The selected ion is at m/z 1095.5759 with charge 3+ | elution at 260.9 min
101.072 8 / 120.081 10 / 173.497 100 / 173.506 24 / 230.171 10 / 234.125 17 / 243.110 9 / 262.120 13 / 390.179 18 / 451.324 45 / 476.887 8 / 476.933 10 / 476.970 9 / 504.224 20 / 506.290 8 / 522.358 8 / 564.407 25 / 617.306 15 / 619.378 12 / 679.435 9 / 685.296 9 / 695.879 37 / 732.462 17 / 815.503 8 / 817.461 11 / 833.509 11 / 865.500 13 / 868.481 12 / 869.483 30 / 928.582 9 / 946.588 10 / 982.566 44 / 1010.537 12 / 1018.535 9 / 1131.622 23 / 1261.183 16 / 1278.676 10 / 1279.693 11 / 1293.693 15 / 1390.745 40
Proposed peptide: NFQNIFPPSATLHLSNIPPSVSEDDLK[TMTpro]
ID confidence: 90%
Other contenders: none found
Mass error: +0.3 ppm | Share of listed intensity explained: 43% | Cleavages seen: 11 of 26 | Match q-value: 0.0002 | Source protein: Polypyrimidine tract-binding protein 1 (Ptbp1, P17225) | Organism: Mus musculus | Neutral mass: 3283.706 Da | Order not fixed by the main ion series: N1-F2, P7-I17, P19-V21, S22-D24
Ions assigned: Imm-Q = 101.072; Imm-F = 120.081; a2+ = 234.125; internal QN = 243.110; b2+ = 262.120; b3+ = 390.179; y1+ = 451.324; b4+ = 504.224; y2+ = 564.407; b5+ = 617.306; y3+ = 679.435; y10++ = 695.879; y6+ = 1010.537; y21++ = 1261.183; y9+ = 1293.693; y10+ = 1390.745

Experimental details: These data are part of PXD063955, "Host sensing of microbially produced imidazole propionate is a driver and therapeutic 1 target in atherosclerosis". Source organism: Mus musculus. Digestion of the proteins employed trypsin. Tandem mass spectra were obtained on Orbitrap Fusion by means of HCD fragmentation.